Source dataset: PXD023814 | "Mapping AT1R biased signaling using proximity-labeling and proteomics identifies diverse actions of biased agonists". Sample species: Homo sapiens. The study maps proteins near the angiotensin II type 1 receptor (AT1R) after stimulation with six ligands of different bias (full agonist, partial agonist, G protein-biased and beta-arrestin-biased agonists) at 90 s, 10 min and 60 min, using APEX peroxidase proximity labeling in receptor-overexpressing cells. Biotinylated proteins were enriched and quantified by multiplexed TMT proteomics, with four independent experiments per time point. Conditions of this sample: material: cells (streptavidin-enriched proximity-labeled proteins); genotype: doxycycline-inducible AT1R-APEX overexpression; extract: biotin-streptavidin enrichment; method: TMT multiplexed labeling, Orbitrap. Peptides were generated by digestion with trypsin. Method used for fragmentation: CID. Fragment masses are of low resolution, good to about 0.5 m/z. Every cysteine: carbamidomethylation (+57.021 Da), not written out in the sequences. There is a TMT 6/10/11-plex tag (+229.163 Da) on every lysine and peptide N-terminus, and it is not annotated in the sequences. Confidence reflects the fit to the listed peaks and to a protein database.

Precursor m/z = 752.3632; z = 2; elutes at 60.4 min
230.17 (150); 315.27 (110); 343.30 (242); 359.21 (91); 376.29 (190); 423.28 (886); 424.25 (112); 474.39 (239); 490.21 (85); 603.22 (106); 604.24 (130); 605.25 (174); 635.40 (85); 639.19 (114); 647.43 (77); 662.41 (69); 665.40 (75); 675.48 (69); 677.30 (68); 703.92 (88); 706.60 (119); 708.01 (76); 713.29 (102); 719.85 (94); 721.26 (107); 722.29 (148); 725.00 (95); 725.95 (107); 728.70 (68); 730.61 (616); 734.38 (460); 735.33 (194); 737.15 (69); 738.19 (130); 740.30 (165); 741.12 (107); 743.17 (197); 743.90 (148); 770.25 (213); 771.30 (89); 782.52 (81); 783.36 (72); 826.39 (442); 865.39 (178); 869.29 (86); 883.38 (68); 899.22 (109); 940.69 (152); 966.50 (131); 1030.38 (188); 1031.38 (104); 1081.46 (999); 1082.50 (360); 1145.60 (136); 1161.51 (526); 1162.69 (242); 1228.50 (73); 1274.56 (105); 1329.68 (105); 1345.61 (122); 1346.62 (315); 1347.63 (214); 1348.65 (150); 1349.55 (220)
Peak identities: 423.28 y(3) +FTR; 639.19 y(5) +TD; 770.25 y(6) +M; 899.22 y(7) +E; 1030.38 y(8) +M; 1161.51 y(9) +M; 343.30 b(1) +I; 474.39 b(2) +M; 605.25 b(3) +M; 734.38 b(4) +E; 865.39 b(5) +M; 966.50 b(6) +T; 1081.46 b(7) +D; 1228.50 b(8) +F; 1329.68 b(9) +T; 315.27 a(1); 743.17 p-H2O(2+); 424.25 y(3) iso1; 735.33 b(4) iso1; 771.30 y(6) iso1; 1031.38 y(8) iso1; 1082.50 b(7) iso1; 1162.69 y(9) iso1
Proposed sequence: IMMEMTDFTR
Reliability: almost certain, 99%
Alternatives: none
Molecular formula: C61[13C]4H107N14[15N]O19S3; Calculated mass: 1502.7134 Da; Explained intensity: 52%; Cleavages seen: 9 of 9; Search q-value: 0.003; Precursor neutral mass: 1502.712 Da; Termini: one end was not made by the enzyme